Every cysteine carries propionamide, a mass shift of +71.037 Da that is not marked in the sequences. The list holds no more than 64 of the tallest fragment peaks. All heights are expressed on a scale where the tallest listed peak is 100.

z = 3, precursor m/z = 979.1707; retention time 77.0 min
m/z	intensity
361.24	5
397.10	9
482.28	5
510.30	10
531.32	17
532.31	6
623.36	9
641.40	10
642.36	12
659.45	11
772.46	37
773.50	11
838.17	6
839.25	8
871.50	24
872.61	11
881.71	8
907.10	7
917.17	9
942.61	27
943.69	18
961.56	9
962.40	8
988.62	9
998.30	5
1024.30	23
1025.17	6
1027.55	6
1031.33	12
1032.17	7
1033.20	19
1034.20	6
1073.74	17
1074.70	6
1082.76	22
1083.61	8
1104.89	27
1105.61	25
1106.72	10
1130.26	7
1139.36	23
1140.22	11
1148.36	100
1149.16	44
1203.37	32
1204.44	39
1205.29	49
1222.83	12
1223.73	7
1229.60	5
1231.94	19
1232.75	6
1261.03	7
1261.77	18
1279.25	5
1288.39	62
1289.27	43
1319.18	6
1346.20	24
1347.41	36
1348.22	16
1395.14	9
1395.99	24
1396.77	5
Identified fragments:
| m/z | ion |
|---|---|
| 361.24 | y(3) +DVK |
| 531.32 | y(5) +GL |
| 659.45 | y(6) +Q |
| 772.46 | y(7) +L |
| 871.50 | y(8) +V |
| 942.61 | y(9) +A |
| 1105.61 | y(10) +Y |
| 838.17 | y(14) 2+ |
| 881.71 | y(15) 2+ +S |
| 917.17 | y(16) 2+ +A |
| 1031.33 | y(18) 2+ +LD |
| 1104.89 | y(19) 2+ +F |
| 1148.36 | y(20) 2+ +S |
| 1204.44 | y(21) 2+ +L |
| 1261.03 | y(22) 2+ +L |
| 1319.18 | y(23) 2+ +D |
| 1347.41 | y(24) 2+ +G |
| 641.40 | b(6) |
| 1033.20 | b(18) 2+ |
| 1082.76 | b(19) 2+ +V |
| 1203.37 | b(21) 2+ +LQ |
| 1231.94 | b(22) 2+ +G |
| 1288.39 | b(23) 2+ +L |
| 642.36 | y(6)-NH3 |
| 397.10 | b(4)-H2O |
| 510.30 | b(5)-H2O |
| 623.36 | b(6)-H2O |
| 907.10 | b(16)-H2O 2+ |
| 1073.74 | b(19)-H2O 2+ |
| 1130.26 | b(20)-H2O 2+ |
| 1222.83 | b(22)-H2O 2+ |
| 1279.25 | b(23)-H2O 2+ |
| 988.62 | b(9) or b(17)-H2O 2+ |
| 1139.36 | b(20) 2+ or y(20)-H2O 2+ |
| 532.31 | y(5) iso1 |
| 773.50 | y(7) iso1 |
| 872.61 | y(8) iso1 |
| 943.69 | y(9) iso1 |
| 1106.72 | y(10) iso1 |
Proposed peptide: ELGDLLSFLDASYKDYYAVLQGLDVK (confident, 99%)
Modified residues: none
Molecular formula: C136H207N29O43
Calculated monoisotopic mass: 2934.4903 Da
Matched intensity: 67%
Cleavages seen: 18 of 25
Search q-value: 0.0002
Precursor neutral mass: 2934.490 Da

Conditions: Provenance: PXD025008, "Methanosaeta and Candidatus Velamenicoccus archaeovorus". Conditions of this sample: run type: fraction series; organism: Methanosaeta and Candidatus Velamenicoccus archaeovorus (enrichment culture); material: cells; medium: methanogenic medium with limonene as carbon source; extract: 10 000 S pellet (10kS cells); fraction: gel slice 04. Digestion protease: trypsin. Acquisition: CID on LTQ Orbitrap Velos. Fragment masses are of low resolution, good to about 0.5 m/z.